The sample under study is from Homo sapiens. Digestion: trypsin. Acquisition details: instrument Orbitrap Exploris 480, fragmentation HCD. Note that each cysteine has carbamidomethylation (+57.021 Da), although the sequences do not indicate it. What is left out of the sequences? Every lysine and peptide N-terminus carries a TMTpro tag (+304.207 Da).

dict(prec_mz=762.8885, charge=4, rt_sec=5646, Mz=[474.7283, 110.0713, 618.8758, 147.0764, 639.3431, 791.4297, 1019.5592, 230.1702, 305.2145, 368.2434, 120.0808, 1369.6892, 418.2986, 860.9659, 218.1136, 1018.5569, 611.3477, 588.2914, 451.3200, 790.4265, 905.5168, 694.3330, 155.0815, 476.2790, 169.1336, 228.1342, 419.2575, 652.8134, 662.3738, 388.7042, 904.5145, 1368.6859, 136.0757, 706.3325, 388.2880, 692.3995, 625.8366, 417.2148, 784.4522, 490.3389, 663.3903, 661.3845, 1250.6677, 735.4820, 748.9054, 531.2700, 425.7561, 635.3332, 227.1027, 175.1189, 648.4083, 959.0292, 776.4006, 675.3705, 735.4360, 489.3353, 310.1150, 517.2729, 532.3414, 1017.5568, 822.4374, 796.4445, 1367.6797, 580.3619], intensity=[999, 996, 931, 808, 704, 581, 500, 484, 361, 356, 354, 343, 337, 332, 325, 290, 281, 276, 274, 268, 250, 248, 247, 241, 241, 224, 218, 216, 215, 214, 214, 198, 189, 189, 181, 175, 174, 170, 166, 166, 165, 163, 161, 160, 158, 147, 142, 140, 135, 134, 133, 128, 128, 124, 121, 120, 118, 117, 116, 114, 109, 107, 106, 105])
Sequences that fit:
  NGYHGDLNETFFVGEVDDGARK 0.99
Modified residues: only the fixed ones
Monoisotopic mass: 3047.5234 Da
Peak identities: 110.0713 is immonium H, 120.0808 is immonium F, 136.0757 is immonium Y, 228.1342 is internal LN, 305.2145 is cleaved tag, 310.1150 is internal HGD, 368.2434 is y4²⁺, 388.7042 is b4²⁺, 417.2148 is b5²⁺, 419.2575 is b1, 425.7561 is y5²⁺, 451.3200 is y1, 474.7283 is b6²⁺, 476.2790 is b2, 531.2700 is b7²⁺, 588.2914 is b8²⁺, 611.3477 is a3, 625.8366 is y9²⁺, 639.3431 is b3, 652.8134 is b9²⁺, 675.3705 is y10²⁺, 694.3330 is b10-H2O²⁺, 735.4820 is y4, 748.9054 is y11²⁺, 776.4006 is b4, 822.4374 is y12²⁺, 1250.6677 is y9